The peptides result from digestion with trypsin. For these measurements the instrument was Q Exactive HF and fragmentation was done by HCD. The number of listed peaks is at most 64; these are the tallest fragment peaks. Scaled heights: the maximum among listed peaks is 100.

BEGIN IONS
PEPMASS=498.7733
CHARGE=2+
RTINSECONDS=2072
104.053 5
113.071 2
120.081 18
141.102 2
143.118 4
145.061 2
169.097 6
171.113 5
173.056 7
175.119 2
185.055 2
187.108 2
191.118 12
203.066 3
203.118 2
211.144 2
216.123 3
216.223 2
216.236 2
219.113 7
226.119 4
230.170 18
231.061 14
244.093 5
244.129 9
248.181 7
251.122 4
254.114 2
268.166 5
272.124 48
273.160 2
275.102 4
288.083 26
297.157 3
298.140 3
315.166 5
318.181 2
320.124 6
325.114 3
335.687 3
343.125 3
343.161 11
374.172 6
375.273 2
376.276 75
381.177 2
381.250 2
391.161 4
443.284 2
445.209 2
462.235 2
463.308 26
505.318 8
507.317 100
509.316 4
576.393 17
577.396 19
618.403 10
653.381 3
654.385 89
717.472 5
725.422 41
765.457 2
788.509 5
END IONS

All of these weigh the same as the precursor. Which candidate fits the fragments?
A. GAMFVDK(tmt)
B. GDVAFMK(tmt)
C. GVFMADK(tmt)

GDVAFMK(tmt), choice B.

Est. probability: 95%
Fragment matches:
376.28  y1
507.32  y2
654.39  y3
725.42  y4
173.06  b2
272.12  b3
343.16  b4
254.11  b3-H2O
145.06  a2
244.13  a3
315.17  a4
143.12  internal-VA-CO
171.11  internal-VA
191.12  internal-AF-CO
219.11  internal-AF
318.18  internal-VAF
104.05  immonium M
120.08  immonium F
230.17  whole tag